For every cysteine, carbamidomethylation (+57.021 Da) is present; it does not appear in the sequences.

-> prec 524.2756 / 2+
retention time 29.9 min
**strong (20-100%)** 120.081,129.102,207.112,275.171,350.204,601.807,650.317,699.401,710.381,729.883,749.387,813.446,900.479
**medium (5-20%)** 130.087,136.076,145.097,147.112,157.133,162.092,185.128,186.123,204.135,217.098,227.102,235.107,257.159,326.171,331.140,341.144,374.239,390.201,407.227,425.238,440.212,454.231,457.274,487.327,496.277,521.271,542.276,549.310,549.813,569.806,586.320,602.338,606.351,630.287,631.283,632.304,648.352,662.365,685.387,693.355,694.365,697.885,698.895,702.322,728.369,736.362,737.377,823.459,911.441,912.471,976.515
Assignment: FSNPDLVAGK
Est. probability: 99%
Lower-ranked matches: -
Theoretical neutral mass: 1046.5397 Da; Precursor mass error: -2.9 ppm; Explained intensity: 52%; Measured neutral mass: 1046.537 Da; Residues whose order the peaks leave open: P4-D5
Peaks accounted for: imm F at 120.08; y1-H2O at 129.10; y1-NH3 at 130.09; y1 at 147.11; y2-H2O at 186.12; y2 at 204.14; a2 at 207.11; b2-H2O at 217.10; b2 at 235.11; y3-H2O at 257.16; y3 at 275.17; int. PDL at 326.17; b3-H2O at 331.14; y7^2+ at 350.20; y4 at 374.24; y8^2+ at 407.23; int. PDLV at 425.24; int. NPDL at 440.21; y5 at 487.33; int. PDLVA at 496.28; y7 at 699.40; y8 at 813.45; y9 at 900.48
Probably mixed in: IAGKPENIVENM[Oxidation]IK (3+), giving b2 at 185.13; y4 at 521.27; y5 at 650.32; b7 at 710.38; y6 at 749.39; y8 at 976.52

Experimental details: Proteins were digested with trypsin. Which instrument and fragmentation? LTQ Orbitrap Elite and HCD.